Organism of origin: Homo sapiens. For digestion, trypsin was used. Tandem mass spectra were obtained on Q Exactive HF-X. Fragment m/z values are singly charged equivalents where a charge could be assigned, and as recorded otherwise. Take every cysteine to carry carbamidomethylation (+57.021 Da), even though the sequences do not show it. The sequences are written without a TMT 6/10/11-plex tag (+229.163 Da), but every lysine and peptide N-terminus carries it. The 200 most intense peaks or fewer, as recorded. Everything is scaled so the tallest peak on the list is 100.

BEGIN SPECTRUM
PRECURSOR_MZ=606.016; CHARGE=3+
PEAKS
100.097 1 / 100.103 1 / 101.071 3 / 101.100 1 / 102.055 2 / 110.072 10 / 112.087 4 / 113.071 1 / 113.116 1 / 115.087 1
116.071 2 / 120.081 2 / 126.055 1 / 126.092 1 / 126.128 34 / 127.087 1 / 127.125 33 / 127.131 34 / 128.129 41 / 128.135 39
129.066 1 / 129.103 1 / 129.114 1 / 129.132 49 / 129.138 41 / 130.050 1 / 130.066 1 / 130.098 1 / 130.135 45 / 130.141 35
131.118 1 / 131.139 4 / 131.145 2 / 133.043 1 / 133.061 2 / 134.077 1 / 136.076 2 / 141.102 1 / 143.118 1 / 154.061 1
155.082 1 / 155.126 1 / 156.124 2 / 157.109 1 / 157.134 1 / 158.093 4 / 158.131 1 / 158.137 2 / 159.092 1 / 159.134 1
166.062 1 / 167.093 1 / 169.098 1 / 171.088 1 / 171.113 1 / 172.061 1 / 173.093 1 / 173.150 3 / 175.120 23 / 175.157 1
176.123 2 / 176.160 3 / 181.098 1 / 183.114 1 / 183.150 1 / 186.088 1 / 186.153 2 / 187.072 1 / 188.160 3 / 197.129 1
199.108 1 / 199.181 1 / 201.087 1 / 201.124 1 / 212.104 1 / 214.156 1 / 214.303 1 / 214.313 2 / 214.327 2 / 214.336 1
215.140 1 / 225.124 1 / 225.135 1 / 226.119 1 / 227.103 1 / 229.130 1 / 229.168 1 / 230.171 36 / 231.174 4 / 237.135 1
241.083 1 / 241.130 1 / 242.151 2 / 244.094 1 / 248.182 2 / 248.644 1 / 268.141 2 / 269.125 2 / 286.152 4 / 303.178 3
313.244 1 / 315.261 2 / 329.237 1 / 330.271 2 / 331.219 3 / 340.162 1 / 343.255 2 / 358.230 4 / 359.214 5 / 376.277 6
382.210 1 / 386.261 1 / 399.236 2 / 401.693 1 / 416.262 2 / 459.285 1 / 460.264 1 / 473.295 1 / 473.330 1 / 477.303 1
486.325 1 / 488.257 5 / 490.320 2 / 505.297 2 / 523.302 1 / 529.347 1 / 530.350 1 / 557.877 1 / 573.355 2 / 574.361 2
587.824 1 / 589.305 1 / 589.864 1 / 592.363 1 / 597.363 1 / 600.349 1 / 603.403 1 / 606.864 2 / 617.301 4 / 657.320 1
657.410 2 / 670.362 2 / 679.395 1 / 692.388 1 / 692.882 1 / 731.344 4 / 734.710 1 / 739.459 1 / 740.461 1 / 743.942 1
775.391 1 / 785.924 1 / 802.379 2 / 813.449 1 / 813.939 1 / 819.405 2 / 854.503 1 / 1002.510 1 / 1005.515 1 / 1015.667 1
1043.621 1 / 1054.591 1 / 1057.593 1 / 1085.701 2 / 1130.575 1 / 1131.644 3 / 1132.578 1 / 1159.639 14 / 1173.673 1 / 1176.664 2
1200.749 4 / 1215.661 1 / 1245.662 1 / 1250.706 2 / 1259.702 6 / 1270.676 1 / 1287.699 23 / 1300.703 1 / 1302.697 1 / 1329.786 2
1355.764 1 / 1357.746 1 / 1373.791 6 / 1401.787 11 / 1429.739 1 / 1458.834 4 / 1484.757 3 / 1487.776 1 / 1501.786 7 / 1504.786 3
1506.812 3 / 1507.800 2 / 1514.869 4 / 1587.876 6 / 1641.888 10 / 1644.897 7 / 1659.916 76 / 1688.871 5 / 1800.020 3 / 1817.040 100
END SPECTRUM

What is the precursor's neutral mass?
The neutral mass is 1815.026 Da, from (m/z − 1.00728) × 3.

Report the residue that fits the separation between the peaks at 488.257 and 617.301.
Observed difference: 129.044. Matching residue: glutamate (E). Residue mass: 129.043.

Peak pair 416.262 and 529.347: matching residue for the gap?
The residue matching the gap of 113.085 is leucine or isoleucine (L/I), residue mass 113.084.

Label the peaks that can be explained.
immonium Q = 101.07, immonium E = 102.06, immonium R-NH3 = 112.09, tag reporter = 126.13, tag reporter = 127.13, tag reporter = 127.13, tag reporter = 128.13, tag reporter = 128.14, immonium R = 129.11, tag reporter = 129.13, tag reporter = 129.14, tag reporter = 130.14, tag reporter = 130.14, tag reporter = 131.14, tag reporter = 131.15, y1-H2O = 157.11, y1-NH3 = 158.09, y1 = 175.12, y1 iso1 = 176.12, cleaved tag = 230.17, cleaved tag iso1 = 231.17, y2-NH3 = 286.15, y2 = 303.18, a1 = 331.22, b1 = 359.21, y3-NH3 = 399.24, y3 = 416.26, a2 = 460.26, b2 = 488.26, y4 = 529.35, a3 = 589.31, b3 = 617.30, y5 = 657.41, b8-NH3++ = 692.39, b4 = 731.34, b5 = 802.38, y7 = 1085.70, a6 = 1131.64, b6 = 1159.64, a7 = 1259.70, b7-NH3 = 1270.68, b7 = 1287.70

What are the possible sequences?
1. EEENAKQILQR, 99%

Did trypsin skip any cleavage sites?
missed=1; after K6.

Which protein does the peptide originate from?
Solute carrier family 2, facilitated glucose transporter member 3 (SLC2A3, P11169), residues 218 to 228.

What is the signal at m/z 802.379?
Peak at m/z 802.379, assigned b5: the first 5 residues (EEENA), charge 1+.